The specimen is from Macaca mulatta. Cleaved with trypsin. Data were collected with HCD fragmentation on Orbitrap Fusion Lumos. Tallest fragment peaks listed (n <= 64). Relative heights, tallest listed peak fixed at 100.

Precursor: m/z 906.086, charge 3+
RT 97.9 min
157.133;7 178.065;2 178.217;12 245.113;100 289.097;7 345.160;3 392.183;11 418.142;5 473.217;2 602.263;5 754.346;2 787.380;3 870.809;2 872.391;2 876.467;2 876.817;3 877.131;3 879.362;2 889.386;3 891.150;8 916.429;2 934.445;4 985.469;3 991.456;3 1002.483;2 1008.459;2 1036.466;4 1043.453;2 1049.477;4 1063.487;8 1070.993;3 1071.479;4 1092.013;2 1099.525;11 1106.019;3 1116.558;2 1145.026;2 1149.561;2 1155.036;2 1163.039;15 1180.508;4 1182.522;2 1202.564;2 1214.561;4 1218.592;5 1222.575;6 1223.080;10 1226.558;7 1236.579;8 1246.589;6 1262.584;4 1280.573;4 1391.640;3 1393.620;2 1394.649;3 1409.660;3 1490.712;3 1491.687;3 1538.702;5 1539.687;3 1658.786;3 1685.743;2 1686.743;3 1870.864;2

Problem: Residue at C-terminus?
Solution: Glutamate, symbol E.

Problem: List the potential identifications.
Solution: AIC[+57.0215]QEGKFEYPIC[+57.0215]ERSELNFPE
Match probability: 0.99

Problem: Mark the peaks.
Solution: y2 at 245.11, y3 at 392.18, y10 at 1280.57, y12 at 1490.71, b3 at 345.16, b4 at 473.22, b5 at 602.26, b7 at 787.38, b8 at 934.45, b9 at 1063.49, b10 at 1226.56, b17 2+ at 1049.48, b18 2+ at 1106.02, b19 2+ at 1163.04, b20 2+ at 1236.58, b8-H2O at 916.43, a2 at 157.13, int C[+57.0215]Q at 289.10, int C[+57.0215]QE at 418.14

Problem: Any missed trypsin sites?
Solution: 2 found, after K7 and R15.

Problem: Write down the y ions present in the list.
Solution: y2, y3, y10 and y12.

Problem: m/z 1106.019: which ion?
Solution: That's b18 2+ at m/z 1106.019, in other words the first 18 residues (AICQEGKFEYPICERSEL), charge 2+.